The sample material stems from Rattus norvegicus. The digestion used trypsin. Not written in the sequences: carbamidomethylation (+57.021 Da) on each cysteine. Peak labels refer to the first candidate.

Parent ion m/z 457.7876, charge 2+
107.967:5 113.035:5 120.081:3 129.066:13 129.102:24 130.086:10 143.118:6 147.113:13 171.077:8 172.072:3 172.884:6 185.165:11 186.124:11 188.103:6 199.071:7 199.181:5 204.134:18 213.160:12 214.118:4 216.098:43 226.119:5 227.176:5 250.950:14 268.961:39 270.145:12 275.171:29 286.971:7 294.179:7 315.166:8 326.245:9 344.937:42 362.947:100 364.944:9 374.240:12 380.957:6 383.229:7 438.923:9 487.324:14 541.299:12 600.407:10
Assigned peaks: 147.11 is y(1) +K, 204.13 is y(2) +G, 275.17 is y(3) +A, 374.24 is y(4) +V, 487.32 is y(5) +L, 600.41 is y(6) +I, 216.10 is b(2) +TN, 315.17 is b(3) +V, 129.10 is y(1)-H2O, 130.09 is y(1)-NH3, 186.12 is y(2)-H2O, 199.07 is b(2)-NH3, 188.10 is a(2), 326.25 is int. VIL
Best hit: TNVILVAGK (99%)
Modified residues: none; Intensity explained: 38%; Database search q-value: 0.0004; Residues whose order the peaks leave open: T1-N2